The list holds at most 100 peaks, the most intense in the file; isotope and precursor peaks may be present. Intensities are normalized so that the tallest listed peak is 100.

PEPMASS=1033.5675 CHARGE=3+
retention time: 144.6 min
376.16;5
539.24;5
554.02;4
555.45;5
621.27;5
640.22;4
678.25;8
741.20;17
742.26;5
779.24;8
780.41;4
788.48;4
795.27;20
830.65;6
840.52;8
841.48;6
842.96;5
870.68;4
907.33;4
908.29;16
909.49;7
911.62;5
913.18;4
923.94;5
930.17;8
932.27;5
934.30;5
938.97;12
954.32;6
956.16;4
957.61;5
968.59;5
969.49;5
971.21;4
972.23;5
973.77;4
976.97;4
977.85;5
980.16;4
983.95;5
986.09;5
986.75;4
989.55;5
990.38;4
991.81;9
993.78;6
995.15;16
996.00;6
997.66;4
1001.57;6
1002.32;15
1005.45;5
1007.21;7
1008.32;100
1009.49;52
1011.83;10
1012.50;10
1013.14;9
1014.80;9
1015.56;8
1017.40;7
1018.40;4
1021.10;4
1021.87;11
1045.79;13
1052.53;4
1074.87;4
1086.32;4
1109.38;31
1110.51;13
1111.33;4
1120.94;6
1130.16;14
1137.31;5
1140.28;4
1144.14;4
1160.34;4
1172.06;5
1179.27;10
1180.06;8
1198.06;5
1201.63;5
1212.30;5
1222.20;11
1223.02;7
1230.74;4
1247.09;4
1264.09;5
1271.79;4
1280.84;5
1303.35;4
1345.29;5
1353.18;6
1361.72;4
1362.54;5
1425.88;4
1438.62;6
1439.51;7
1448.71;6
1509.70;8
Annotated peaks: y1 +K[TMT6plex] (376.16), y2 +Y (539.24), y3 +T (640.22), y4 +T (741.20), y7 +PAV (1008.32), y8 +T (1109.38), y11 +SEL (1438.62), y12 +A (1509.70), b12(2+) (795.27), b15(2+) +ASE (938.97), b16(2+) +L (995.15), b17(2+) +T (1045.79), b19(2+) +PA (1130.16), b20(2+) +V (1179.27), b15-H2O(2+) or b15-NH3(2+) (930.17), y4 13C (742.26), y7 13C (1009.49), y8 13C (1110.51)
Possible identities:
  TFTVTEK[TMT6plex]PEVIDASELTPAVTTYK[TMT6plex] [almost certain, 99%]
Modified residues: a TMT 6/10/11-plex tag on K7 and a TMT 6/10/11-plex tag on K24
Monoisotopic mass: 3097.6840 Da
Backbone bonds with an ion: 10 of 23
Protein: Immunoglobulin G-binding protein G (spg, P06654)
Organism: Streptococcus sp.
Measured neutral mass: 3097.681 Da
Stretches of unproven order: T1-D12, S14-E15, P18-A19

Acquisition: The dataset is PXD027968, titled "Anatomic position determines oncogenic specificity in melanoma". Source species: Homo sapiens. Sample conditions: strain: WM3918; material: melanoma cells; genotype: CRKL overexpression; extract: anti-V5 immunoprecipitation; multiplexed groups: V5-tagged CRKL bait (6 replicates) and untagged CRKL control (5 replicates). Digestion was done with trypsin. Acquired on Orbitrap Fusion Lumos with CID. Fragment m/z values are accurate only to about 0.5.